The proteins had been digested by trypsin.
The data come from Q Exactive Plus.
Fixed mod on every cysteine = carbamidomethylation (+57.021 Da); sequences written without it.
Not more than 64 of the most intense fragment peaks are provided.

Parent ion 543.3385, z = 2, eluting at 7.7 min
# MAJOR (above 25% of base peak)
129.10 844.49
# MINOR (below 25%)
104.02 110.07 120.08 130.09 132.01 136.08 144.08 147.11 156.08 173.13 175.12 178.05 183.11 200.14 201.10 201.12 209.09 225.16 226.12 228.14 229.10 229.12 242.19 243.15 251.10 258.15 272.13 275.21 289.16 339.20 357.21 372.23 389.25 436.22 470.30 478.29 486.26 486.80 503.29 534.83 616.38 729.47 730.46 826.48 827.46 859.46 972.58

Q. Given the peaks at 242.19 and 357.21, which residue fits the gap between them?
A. A difference of 115.02 is observed; it matches aspartate (D), residue mass 115.03.

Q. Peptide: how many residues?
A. It has 9 residues.

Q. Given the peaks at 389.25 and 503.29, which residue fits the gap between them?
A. Gap of 114.04 observed, consistent with residue mass 114.04 for asparagine (N).

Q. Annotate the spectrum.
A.
mz,ion
147.11,y1 +K
275.21,y2 +K
389.25,y3 +N
503.29,y4 +N
616.38,y5 +L
729.47,y6 +I
844.49,y7 +D
972.58,y8 +K
486.80,y8^2+
242.19,b2 +LK
357.21,b3 +D
470.30,b4 +I
129.10,y1-H2O
130.09,y1-NH3
372.23,y3-NH3
486.26,y4-NH3
826.48,y7-H2O
827.46,y7-NH3
478.29,y8-NH3^2+
225.16,b2-NH3
339.20,b3-H2O
534.83,parent-NH3^2+
200.14,int LN-CO
201.10,int NN-CO
201.12,int DI-CO
228.14,int LN
229.10,int NN
229.12,int DI
243.15,int NK

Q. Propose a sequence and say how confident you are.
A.
* LKDILNNKK (confident)

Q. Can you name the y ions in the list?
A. y1, y2, y3, y4, y5, y6, y7 and y8.

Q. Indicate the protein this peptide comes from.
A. Serine/threonine-protein phosphatase PGAM5, mitochondrial (PF3D7_0413500, Q8I1V2), residues 141 to 149.

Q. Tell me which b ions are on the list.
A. b2, b3 and b4.

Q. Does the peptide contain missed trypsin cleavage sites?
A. 2, after K2 and K8.